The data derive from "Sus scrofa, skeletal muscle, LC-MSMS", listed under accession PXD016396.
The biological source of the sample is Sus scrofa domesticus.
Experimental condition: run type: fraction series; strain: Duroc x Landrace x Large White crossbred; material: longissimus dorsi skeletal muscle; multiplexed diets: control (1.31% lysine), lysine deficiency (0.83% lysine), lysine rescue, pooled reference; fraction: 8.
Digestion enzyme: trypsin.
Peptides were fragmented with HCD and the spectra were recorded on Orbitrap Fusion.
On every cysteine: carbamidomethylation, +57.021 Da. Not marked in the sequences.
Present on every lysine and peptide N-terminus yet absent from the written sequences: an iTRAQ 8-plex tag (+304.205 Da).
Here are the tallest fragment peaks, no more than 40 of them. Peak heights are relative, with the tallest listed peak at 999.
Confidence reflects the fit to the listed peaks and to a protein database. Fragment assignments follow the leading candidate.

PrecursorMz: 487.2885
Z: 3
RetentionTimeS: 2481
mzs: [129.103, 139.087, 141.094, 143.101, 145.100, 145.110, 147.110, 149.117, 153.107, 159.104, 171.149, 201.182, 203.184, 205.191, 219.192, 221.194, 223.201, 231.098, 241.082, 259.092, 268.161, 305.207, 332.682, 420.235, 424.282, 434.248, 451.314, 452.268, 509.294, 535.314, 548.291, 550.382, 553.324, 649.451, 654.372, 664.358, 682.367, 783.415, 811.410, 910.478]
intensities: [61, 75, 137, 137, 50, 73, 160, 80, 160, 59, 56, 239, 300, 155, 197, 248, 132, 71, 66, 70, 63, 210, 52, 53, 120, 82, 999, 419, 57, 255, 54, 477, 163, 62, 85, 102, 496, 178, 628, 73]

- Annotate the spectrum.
  231.10 -> internal TE, 241.08 -> internal EE-H2O, 259.09 -> internal EE, 424.28 -> a1, 451.31 -> y1, 535.31 -> b2-H2O, 550.38 -> y2, 553.32 -> b2, 649.45 -> y3, 654.37 -> a3, 664.36 -> b3-H2O, 682.37 -> b3, 783.42 -> a4, 811.41 -> b4, 910.48 -> b5

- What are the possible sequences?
  - FTEEVVK (98%)

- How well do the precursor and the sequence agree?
  m/z (calc) = 487.2921; error = -7.3 ppm.

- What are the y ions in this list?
  y1, y2 and y3.